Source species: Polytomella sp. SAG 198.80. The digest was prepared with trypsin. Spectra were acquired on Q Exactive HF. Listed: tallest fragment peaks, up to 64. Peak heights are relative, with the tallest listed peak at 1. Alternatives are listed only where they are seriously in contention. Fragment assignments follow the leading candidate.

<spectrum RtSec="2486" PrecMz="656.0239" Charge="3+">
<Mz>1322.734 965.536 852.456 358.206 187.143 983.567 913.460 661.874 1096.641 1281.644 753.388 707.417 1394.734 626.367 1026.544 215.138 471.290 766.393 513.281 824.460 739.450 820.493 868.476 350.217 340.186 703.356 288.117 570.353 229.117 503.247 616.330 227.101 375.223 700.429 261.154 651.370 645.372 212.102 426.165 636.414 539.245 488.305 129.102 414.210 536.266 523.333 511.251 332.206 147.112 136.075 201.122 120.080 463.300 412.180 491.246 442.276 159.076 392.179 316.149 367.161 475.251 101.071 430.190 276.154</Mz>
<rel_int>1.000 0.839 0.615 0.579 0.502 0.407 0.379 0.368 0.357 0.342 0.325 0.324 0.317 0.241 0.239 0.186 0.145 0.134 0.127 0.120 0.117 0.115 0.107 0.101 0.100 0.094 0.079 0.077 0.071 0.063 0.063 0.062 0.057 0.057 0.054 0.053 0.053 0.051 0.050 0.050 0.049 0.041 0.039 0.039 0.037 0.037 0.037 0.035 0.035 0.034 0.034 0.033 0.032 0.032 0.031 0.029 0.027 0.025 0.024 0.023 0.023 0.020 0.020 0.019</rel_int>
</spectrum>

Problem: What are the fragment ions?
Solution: 147.112 = y1 +K; 261.154 = y2 +N; 358.206 = y3 +P; 471.290 = y4 +I; 570.353 = y5 +V; 707.417 = y6 +H; 820.493 = y7 +I; 983.567 = y8 +Y; 1096.641 = y9 +L; 1322.734 = y11 +PE; 661.874 = y11++; 215.138 = b2 +TL; 129.102 = y1-H2O; 187.143 = a2; 201.122 = internal LD-CO; 212.102 = internal NP; 227.101 = internal PE; 229.117 = internal LD; 316.149 = internal LDS; 340.186 = internal PEL; 350.217 = internal IHV; 414.210 = internal YIH; 430.190 = internal LDSN; 463.300 = internal IHVI; 503.247 = internal PELY; 513.281 = internal YIHV; 616.330 = internal PELYI; 753.388 = internal PELYIH; 136.075 = immonium Y

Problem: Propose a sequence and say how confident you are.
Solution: TLLDSNPELYIHVIPNK 99%

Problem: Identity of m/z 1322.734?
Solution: m/z 1322.734 is identified as y11, representing the last 11 residues (PELYIHVIPNK), charge 1+.

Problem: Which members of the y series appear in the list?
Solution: y1, y2, y3, y4, y5, y6, y7, y8, y9 and y11.